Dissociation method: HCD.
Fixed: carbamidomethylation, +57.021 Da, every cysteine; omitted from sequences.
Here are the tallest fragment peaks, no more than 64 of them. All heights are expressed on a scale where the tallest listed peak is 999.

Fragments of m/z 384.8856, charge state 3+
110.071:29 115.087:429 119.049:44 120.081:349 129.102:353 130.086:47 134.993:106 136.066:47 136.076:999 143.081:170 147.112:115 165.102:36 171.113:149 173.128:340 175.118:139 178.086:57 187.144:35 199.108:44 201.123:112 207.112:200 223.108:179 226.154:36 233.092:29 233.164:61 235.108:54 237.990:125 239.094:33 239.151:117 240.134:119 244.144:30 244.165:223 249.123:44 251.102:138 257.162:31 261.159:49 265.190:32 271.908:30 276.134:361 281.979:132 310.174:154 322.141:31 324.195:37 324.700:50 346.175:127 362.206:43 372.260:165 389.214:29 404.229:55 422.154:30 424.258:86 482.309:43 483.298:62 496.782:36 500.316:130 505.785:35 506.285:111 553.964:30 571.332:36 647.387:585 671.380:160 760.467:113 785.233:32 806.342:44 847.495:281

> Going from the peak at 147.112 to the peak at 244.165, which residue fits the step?
A difference of 97.053 is observed; it matches proline (P), residue mass 97.053.

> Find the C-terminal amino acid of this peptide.
Residue: lysine (K).

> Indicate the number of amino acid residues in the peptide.
It contains 10 residues.

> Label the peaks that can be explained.
147.11 y1 +K, 244.17 y2 +P, 372.26 y3 +K, 500.32 y4 +Q, 647.39 y5 +F, 324.20 y5²⁺, 760.47 y6 +I, 847.50 y7 +S, 424.26 y7²⁺, 505.79 y8²⁺ +Y, 143.08 b2 +AA, 129.10 y1-H2O, 130.09 y1-NH3, 226.15 y2-H2O, 482.31 y4-H2O, 483.30 y4-NH3, 496.78 y8-H2O²⁺, 115.09 a2, 173.13 internal SI-CO, 201.12 internal SI, 207.11 internal AY-CO, 223.11 internal YS-CO, 233.09 internal YS-H2O, 233.16 internal IF-CO, 235.11 internal AY, 251.10 internal YS, 257.16 internal QK, 261.16 internal IF, 276.13 internal FQ, 322.14 internal AYS, 389.21 internal IFQ, 404.23 internal FQK, 120.08 imm. F, 136.08 imm. Y

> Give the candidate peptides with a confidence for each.
AAYSIFQKPK
Confidence: near certain, 99%
Not ruled out: nothing close

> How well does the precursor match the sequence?
The error is +0.9 ppm relative to the theoretical m/z of 384.8852.

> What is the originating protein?
Hydroxysteroid dehydrogenase-like protein 2 (HSDL2, Q6YN16), residues 227 to 236.